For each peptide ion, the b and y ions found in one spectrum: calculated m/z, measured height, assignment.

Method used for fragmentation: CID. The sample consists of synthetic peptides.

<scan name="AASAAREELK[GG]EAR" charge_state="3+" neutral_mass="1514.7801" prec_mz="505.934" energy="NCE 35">
<mz_values>175.119 230.114 246.156 301.151 309.172 329.169 365.714 372.188 375.199 393.691 430.235 450.233 494.757 528.289 571.302 572.807 608.326 617.337 635.823 643.844 657.331 671.341 687.360 722.879 730.421 786.374 899.458</mz_values>
<intensity_values>2 2 9 1 4 1 4 5 6 2 3 4 18 1 5 8 26 13 6 30 3 8 100 5 3 2 3</intensity_values>
<ion>"y1" "b3" "y2" "b4" "y4²⁺" "b7²⁺" "y5²⁺" "b5" "y3" "b8²⁺" "y6²⁺" "b9²⁺" "y7²⁺" "b6" "b10²⁺" "y8²⁺" "y9²⁺" "y4" "b11²⁺" "y10²⁺" "b7" "b12²⁺" "y11²⁺" "y12²⁺" "y5" "b8" "b9"</ion>
</scan>

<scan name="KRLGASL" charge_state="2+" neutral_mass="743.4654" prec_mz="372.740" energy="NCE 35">
<mz_values>132.102 219.134 285.203 290.171 307.193 460.277 526.346 613.378 616.378</mz_values>
<intensity_values>50 62 38 25 100 25 62 25 38</intensity_values>
<ion>"y1" "y2" "b2" "y3" "b6²⁺" "y5" "b5" "b6" "y6"</ion>
</scan>

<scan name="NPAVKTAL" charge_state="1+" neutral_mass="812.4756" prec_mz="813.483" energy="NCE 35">
<mz_values>283.140 304.187 382.208 432.282 510.303 531.350 602.387 611.351 682.388 699.440</mz_values>
<intensity_values>20 1 50 28 24 22 15 54 100 11</intensity_values>
<ion>"b3" "y3" "b4" "y4" "b5" "y5" "y6" "b6" "b7" "y7"</ion>
</scan>

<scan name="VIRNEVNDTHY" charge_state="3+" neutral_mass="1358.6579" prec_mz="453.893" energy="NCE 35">
<mz_values>185.134 213.160 306.677 319.140 325.132 356.211 369.261 374.667 413.233 420.188 439.188 470.746 483.304 535.215 574.260 589.799 612.346 630.802 649.258 711.415 748.326</mz_values>
<intensity_values>7 6 14 1 14 49 1 5 9 9 2 7 2 14 35 6 34 14 100 9 2</intensity_values>
<ion>"b3²⁺" "b2" "b5²⁺" "y2" "y5²⁺" "b6²⁺" "b3" "y6²⁺" "b7²⁺" "y3" "y7²⁺" "b8²⁺" "b4" "y4" "y9²⁺" "b10²⁺" "b5" "y10²⁺" "y5" "b6" "y6"</ion>
</scan>

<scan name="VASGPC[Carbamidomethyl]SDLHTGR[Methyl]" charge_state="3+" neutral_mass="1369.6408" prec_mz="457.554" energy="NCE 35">
<mz_values>171.113 258.145 299.177 315.166 356.690 400.206 480.222 528.748 557.259 591.764 600.775 636.294</mz_values>
<intensity_values>6 2 10 1 1 2 1 11 10 3 100 11</intensity_values>
<ion>"b2" "b3" "y5²⁺" "b4" "y6²⁺" "y7²⁺" "y8²⁺" "y9²⁺" "y10²⁺" "b12²⁺" "y11²⁺" "y12²⁺"</ion>
</scan>

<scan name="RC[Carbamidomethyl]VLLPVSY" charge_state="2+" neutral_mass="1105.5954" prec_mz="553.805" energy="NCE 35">
<mz_values>182.081 269.113 370.218 416.207 419.752 463.268 465.234 529.292 578.318 642.376 838.497 925.529</mz_values>
<intensity_values>6 23 2 1 7 26 92 8 7 100 38 12</intensity_values>
<ion>"y1" "y2" "b6²⁺" "b3" "b7²⁺" "b8²⁺" "y4" "b4" "y5" "b5" "b7" "b8"</ion>
</scan>

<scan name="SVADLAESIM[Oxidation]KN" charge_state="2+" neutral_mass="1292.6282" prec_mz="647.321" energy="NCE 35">
<mz_values>373.172 486.256 521.275 554.271 557.293 603.805 608.307 686.336 737.350 773.368 808.387 921.471 1033.487 1036.498 1107.535</mz_values>
<intensity_values>33 67 33 67 100 33 100 67 100 33 83 50 67 33 33</intensity_values>
<ion>"b4" "b5" "y4" "y10²⁺" "b6" "y11²⁺" "y5" "b7" "y6" "b8" "y7" "y8" "b10" "y9" "y10"</ion>
</scan>

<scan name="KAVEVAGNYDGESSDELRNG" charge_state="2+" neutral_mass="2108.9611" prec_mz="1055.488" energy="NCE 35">
<mz_values>346.183 428.250 459.267 524.259 527.319 552.770 588.310 589.750 598.356 617.291 655.377 671.281 703.337 704.323 756.813 761.836 769.420 790.369 792.332 826.358 841.866 877.401 882.900 906.388 932.484 955.922 960.950 991.440 1006.444 1017.972 1047.510 1063.465 1104.532 1178.492 1233.575 1320.607 1341.555 1407.639 1455.598 1512.620 1522.666 1583.657 1651.708 1682.725 1764.792 1811.768 1910.836 1981.873</mz_values>
<intensity_values>3 5 21 1 15 2 39 6 22 2 10 6 10 4 2 2 17 14 4 2 8 56 2 4 20 5 21 38 11 49 15 100 3 43 21 7 36 4 20 77 26 71 11 26 5 13 6 4</intensity_values>
<ion>"y3" "b4" "y4" "b10²⁺" "b5" "b11²⁺" "y5" "y11²⁺" "b6" "b12²⁺" "b7" "y12²⁺" "y6" "b14²⁺" "y14²⁺" "b15²⁺" "b8" "y7" "y15²⁺" "b16²⁺" "y16²⁺" "y8" "b17²⁺" "y17²⁺" "b9" "y18²⁺" "b18²⁺" "y19²⁺" "y9" "b19²⁺" "b10" "y10" "b11" "y11" "b12" "b13" "y12" "b14" "y13" "y14" "b15" "y15" "b16" "y16" "b17" "y17" "y18" "y19"</ion>
</scan>